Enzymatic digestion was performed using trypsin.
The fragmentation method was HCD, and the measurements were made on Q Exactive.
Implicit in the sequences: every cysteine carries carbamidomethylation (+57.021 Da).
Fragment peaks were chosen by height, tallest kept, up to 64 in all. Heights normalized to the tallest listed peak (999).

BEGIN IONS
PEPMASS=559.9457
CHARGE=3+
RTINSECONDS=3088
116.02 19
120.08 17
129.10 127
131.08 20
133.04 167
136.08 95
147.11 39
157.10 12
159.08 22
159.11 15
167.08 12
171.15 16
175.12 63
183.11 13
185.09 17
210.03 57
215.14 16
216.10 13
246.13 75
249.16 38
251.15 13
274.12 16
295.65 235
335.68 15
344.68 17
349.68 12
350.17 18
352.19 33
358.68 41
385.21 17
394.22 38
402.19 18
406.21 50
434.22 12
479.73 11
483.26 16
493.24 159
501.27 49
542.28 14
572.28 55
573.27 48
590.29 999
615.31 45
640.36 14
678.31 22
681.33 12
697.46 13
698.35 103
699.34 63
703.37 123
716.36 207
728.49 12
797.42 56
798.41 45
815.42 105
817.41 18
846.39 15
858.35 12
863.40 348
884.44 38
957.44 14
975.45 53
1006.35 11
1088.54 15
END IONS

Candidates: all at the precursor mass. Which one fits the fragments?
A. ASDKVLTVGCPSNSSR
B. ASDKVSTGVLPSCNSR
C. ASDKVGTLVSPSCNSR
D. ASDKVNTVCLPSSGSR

The answer is ASDKVNTVCLPSSGSR, option D. b and y ion matches: 4 for A, 4 for B, 4 for C and 17 for D.

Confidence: very strong
Interpreted peaks:
ion	m/z
a2	131.08
imm C(cam)	133.04
internal-PS-CO	157.10
b2	159.08
internal-PS-H2O	167.08
y1	175.12
internal-PS	185.09
internal-NT	216.10
internal-CL-CO	246.13
internal-CL	274.12
y6++	295.65
b7-H2O++	349.68
b7-NH3++	350.17
y7++	352.19
b7++	358.68
b4	402.19
y4	406.21
b5-H2O	483.26
y5	493.24
b5	501.27
y6-H2O	572.28
y6-NH3	573.27
y6	590.29
b6	615.31
b7-H2O	698.35
y7	703.37
b7	716.36
b8-H2O	797.42
b8-NH3	798.41
b8	815.42
y8-NH3	846.39
y8	863.40
b9-H2O	957.44
b9	975.45
b10	1088.54